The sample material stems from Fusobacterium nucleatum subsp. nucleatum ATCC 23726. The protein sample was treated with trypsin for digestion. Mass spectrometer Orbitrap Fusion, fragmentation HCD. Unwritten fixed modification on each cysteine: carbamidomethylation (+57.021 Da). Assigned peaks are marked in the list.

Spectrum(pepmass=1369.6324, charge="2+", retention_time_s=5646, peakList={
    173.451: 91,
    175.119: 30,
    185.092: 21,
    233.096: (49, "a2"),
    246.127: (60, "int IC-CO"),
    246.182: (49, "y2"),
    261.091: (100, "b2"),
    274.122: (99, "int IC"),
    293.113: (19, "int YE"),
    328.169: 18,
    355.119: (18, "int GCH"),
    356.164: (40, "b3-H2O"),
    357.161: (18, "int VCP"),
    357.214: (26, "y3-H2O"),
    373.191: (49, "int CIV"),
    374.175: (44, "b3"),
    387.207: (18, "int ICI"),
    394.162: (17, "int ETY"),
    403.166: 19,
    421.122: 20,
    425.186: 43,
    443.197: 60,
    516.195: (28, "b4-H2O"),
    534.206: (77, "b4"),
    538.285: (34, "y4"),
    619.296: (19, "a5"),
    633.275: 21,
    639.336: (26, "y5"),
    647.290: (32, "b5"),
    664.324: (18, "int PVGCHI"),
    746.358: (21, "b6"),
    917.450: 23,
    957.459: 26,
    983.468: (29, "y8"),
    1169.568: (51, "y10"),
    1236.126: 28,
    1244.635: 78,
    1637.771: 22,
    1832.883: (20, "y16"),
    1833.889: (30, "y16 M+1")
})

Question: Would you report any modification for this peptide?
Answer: No.

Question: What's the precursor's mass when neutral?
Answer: 2737.250 Da, calculated as (m/z − 1.00728) × 2.

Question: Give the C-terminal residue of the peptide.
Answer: Lysine [K].

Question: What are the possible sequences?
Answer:
* EMICIVCPVGCHISVNTETYEVK	firm